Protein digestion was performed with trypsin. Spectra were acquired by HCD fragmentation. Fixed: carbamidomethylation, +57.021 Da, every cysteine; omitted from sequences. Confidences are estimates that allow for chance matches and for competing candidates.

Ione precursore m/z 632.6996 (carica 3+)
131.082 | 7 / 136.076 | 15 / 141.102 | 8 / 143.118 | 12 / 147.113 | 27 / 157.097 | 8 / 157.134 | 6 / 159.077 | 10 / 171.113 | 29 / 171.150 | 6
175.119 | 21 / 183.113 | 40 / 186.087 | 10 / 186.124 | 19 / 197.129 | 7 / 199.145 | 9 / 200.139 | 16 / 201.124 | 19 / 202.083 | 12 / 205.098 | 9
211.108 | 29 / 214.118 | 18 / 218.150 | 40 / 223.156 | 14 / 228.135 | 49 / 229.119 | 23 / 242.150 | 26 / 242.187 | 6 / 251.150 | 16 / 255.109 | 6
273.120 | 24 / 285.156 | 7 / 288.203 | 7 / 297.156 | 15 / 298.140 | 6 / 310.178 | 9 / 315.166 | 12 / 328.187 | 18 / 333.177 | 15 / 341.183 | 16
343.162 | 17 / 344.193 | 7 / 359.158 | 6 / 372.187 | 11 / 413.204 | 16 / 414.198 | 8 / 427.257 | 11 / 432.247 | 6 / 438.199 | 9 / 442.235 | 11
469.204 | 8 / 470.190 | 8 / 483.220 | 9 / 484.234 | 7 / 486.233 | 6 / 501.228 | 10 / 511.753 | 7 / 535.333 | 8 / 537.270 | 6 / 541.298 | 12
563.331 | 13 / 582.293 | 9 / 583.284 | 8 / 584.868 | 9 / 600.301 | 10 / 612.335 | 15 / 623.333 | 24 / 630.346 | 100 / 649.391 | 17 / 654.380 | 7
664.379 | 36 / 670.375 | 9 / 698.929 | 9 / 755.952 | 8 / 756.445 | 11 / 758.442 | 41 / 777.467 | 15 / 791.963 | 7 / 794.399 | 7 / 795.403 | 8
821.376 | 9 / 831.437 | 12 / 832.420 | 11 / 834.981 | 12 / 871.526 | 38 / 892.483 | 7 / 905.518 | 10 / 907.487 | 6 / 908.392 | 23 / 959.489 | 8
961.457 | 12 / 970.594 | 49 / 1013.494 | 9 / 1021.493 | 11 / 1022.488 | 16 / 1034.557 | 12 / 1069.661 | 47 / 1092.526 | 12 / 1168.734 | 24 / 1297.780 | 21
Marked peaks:
147.113  y1
218.150  y2
333.177  y3
432.247  y4
630.346  y6
758.442  y7
871.526  y8
970.594  y9
1069.661  y10
535.333  y10^2
1168.734  y11
584.868  y11^2
1297.780  y12
649.391  y12^2
698.929  y13^2
755.952  y14^2
834.981  y16^2
228.135  b2
315.166  b3
201.124  y2-NH3
612.335  y6-H2O
427.257  y8-H2O^2
211.108  b2-NH3
297.156  b3-H2O
298.140  b3-NH3
483.220  b5-NH3
582.293  b6-NH3
200.139  a2
131.082  int(SA-CO)
159.077  int(SA)
171.150  int(VV-CO)
186.087  int(AN)
186.124  int(NV-CO)
199.145  int(VV)
202.083  int(NS)
214.118  int(NV)
229.119  int(VE)
242.187  int(IK)
255.109  int(NSA-H2O)
273.120  int(NSA)
285.156  int(ANV)
310.178  int(VEV-H2O)
328.187  int(VEV)
343.162  int(NVE)
372.187  int(SANV)
413.204  int(PTVD)
414.198  int(ANVE)
Suggested sequence: LNSANVEVVVIKPTVDAK
ID confidence: 99%
PTMs: none | Formula: C84H146N22O27 | Error: +2.2 ppm | Share of listed intensity explained: 58% | Bond coverage: 15 of 17 | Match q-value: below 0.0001 | Precursor neutral mass: 1895.077 Da | Stretches of unproven order: L1-N2, P13-T14